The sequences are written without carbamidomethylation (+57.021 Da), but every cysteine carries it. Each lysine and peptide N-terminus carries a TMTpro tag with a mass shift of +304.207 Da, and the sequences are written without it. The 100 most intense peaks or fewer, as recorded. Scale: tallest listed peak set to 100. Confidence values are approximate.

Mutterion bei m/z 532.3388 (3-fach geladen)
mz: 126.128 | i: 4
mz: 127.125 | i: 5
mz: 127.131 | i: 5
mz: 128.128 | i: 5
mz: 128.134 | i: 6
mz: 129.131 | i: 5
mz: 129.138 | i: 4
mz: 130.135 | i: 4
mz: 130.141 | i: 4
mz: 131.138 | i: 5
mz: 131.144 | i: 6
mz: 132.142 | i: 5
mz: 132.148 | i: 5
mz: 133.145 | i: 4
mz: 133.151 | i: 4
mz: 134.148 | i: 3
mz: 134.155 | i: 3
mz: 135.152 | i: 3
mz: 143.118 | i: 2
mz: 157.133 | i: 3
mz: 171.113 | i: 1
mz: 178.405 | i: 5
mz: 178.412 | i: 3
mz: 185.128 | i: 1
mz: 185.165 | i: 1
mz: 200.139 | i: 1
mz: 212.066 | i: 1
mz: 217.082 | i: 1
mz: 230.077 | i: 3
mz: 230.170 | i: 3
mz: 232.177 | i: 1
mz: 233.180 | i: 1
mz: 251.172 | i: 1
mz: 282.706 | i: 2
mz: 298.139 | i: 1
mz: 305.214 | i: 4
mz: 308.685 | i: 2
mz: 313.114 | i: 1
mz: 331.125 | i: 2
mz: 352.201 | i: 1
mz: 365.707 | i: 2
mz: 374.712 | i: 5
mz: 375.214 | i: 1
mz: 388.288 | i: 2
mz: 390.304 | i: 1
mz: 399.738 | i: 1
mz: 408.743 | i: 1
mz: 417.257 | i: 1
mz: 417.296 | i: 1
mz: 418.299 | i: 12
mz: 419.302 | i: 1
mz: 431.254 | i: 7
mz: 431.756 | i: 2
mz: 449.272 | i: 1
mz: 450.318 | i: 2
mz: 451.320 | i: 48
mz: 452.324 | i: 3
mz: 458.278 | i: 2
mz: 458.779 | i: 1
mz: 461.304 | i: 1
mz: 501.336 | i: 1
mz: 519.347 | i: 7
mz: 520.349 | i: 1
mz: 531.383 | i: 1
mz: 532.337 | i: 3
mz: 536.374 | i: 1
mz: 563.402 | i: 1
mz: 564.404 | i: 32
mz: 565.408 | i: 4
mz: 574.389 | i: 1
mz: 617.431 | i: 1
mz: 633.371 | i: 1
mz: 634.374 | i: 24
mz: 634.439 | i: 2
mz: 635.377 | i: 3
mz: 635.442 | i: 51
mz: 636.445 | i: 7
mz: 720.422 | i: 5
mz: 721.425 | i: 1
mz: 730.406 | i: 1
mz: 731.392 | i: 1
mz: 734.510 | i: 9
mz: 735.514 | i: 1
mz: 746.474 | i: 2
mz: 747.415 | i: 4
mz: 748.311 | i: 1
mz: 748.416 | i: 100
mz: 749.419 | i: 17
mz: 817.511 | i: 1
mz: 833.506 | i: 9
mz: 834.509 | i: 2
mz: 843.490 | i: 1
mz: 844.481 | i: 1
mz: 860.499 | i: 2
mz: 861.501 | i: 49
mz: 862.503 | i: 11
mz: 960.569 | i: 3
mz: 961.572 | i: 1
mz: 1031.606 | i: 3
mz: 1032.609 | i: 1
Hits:
  LTDNLVALK (99%)
Molecular formula: C60[13C]14H129N13[15N]4O20
Error: -0.3 ppm
Matched intensity: 89%
From protein: Cyclin-dependent kinase 16 (CDK16, Q00536)
Residues: 186-194
Order not fixed by the main ion series: none
Interpreted peaks: 748.416 b4; 635.442 y3; 861.501 b5; 451.320 y1; 564.404 y2; 634.374 b3; 749.419 b4 isotope; 418.299 b1; 862.503 b5 isotope; 833.506 a5; 734.510 y4; 519.347 b2; 636.445 y3 isotope; 128.134 tag reporter; 131.144 tag reporter; 129.131 tag reporter; 128.128 tag reporter; 127.131 tag reporter; 127.125 tag reporter; 132.148 tag reporter; 132.142 tag reporter; 131.138 tag reporter; 720.422 a4; 129.138 tag reporter; 133.151 tag reporter; 130.141 tag reporter; 126.128 tag reporter; 565.408 y2 isotope; 133.145 tag reporter; 130.135 tag reporter; 305.214 cleaved tag; 960.569 b6; 157.133 int AL-CO; 452.324 y1 isotope; 635.377 b3 isotope; 134.148 tag reporter; 135.152 tag reporter; 1031.606 b7; 532.337 parent+++; 230.077 int DN; 134.155 tag reporter; 282.706 y2++; 143.118 int VA-CO; 834.509 a5 isotope; 331.125 int TDN; 171.113 int VA; 501.336 b2-H2O; 735.514 y4 isotope; 730.406 b4-H2O; 390.304 a1; 617.431 y3-H2O; 419.302 b1 isotope; 843.490 b5-H2O; 1032.609 b7 isotope; 313.114 int TDN-H2O; 844.481 b5-NH3; 185.128 int AL; 520.349 b2 isotope; 217.082 int TD; 961.572 b6 isotope; 721.425 a4 isotope; 731.392 b4-NH3

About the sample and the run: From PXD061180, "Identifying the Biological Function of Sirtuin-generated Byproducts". Organism of origin: Homo sapiens. The sample: strain: HCT116; material: cell lysate; extract: soluble fraction after 48-58 °C heat gradient; multiplexed treatments: water control, O-acetyl-ADP-ribose, ADP-ribose, nicotinamide, NAD, AMP (1 mM each). Peptides were produced with trypsin as the protease. How were the spectra acquired? On Orbitrap Fusion Lumos, using HCD.